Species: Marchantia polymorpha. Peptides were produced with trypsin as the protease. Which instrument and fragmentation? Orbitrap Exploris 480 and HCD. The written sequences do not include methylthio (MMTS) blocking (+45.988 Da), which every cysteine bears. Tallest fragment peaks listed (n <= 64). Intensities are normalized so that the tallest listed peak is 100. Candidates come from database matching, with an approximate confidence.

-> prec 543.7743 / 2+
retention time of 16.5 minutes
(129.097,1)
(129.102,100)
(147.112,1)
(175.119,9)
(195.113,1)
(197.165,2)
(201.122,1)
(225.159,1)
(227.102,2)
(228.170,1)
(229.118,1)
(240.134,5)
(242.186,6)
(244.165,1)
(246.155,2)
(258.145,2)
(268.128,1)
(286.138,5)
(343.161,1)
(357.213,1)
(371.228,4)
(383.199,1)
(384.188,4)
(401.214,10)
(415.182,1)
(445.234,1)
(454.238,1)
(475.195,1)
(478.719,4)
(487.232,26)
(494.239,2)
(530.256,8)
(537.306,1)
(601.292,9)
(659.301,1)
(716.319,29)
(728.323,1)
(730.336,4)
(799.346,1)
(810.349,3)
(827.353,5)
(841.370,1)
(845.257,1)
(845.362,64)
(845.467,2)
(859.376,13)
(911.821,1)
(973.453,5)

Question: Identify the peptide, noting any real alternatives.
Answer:
1. IKEGEEPER	very strong, 99%

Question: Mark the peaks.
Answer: 175.119 (y1) | 225.159 (b2-NH3) | 227.102 (internal EP) | 240.134 (internal KE-H2O) | 242.186 (b2) | 258.145 (internal KE) | 371.228 (b3) | 383.199 (y3-H2O) | 384.188 (y3-NH3) | 401.214 (y3) | 478.719 (y8-NH3 2+) | 487.232 (y8 2+) | 530.256 (y4) | 659.301 (y5) | 716.319 (y6) | 827.353 (y7-H2O) | 845.362 (y7) | 973.453 (y8)

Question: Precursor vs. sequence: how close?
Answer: The calculated m/z comes out at 543.7749, for an error of -1.2 ppm.

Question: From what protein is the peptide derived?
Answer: Survival protein SurE-like phosphatase/nucleotidase domain-containing protein (AXG93_2931s1500, A0A176VVX2), residues 43 to 51.

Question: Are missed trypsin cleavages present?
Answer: The count is 1, after K2.

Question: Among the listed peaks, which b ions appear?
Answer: b2 and b3.